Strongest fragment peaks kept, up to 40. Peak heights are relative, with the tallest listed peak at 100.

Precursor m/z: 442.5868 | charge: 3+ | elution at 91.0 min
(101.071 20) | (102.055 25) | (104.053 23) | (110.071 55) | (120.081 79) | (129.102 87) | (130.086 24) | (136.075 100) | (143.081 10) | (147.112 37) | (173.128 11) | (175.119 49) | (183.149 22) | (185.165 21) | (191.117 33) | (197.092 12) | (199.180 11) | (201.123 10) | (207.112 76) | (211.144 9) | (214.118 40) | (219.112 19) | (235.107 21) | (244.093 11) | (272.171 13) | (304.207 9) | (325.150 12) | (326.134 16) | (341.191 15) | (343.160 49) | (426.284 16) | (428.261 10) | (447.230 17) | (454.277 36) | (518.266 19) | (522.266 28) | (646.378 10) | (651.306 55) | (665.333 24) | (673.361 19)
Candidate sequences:
1. RPSLPEEEKLK | probable
Mods: none | Molecular formula: C58H100N16O19 | Theoretical neutral mass: 1324.7351 Da | Precursor mass error: +2.6 ppm | Share of listed intensity explained: 22% | Bond coverage: 4 of 10 | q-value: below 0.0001 | Protein: Adhesion G protein-coupled receptor B1 (ADGRB1, F7ILC2) | Protein positions: 1258-1268 | Taxon: Callithrix jacchus | Observed mass: 1324.739 Da | Stretches of unproven order: R1-S3, P5-E6, E7-L10
Annotation: 147.112 is y1 +K; 646.378 is y5; 341.191 is b3 +RPS; 454.277 is b4 +L; 129.102 is y1-H2O; 130.086 is y1-NH3; 426.284 is a4; 102.055 is imm E

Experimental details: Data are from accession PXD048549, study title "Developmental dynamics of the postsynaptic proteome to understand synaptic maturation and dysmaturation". Species listed for the study: Callithrix jacchus and Mus musculus. Sample conditions: health: normal; time: adult; extract: postsynaptic density fraction. Digested with trypsin. Acquisition: HCD on Q Exactive HF-X.